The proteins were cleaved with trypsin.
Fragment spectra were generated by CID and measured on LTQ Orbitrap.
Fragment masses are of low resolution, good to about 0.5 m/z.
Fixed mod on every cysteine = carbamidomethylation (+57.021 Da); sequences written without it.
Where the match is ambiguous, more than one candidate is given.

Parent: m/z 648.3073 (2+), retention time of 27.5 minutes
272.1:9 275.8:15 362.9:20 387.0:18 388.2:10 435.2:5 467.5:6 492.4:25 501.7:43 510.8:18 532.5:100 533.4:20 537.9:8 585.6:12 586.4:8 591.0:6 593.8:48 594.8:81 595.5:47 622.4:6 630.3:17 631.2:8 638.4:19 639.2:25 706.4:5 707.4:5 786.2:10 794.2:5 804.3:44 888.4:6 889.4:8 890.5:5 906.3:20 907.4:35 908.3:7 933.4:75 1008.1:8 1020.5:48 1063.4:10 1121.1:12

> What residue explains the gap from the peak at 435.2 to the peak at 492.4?
gap=57.2; residue=glycine (G); residue mass=57.0

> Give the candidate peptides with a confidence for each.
{"DCSPTSGVGFIR": 0.99}

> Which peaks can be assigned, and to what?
[(275.8, "b2"), (362.9, "b3"), (435.2, "y3"), (467.5, "y9++"), (492.4, "y4"), (510.8, "y10++"), (591.0, "y11++"), (630.3, "b6-H2O or y6-H2O"), (639.2, "precursor-H2O++"), (786.2, "b8-H2O"), (804.3, "b8"), (933.4, "y9"), (1008.1, "b10"), (1020.5, "y10")]

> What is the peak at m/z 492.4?
The signal at m/z 492.4 is annotated y4: the last 4 residues (GFIR), charge 1+.

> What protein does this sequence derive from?
2,3-bisphosphoglycerate-independent phosphoglycerate mutase (gpmI, B2UMU5), residues 159 to 170.

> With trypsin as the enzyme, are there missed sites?
No missed cleavages.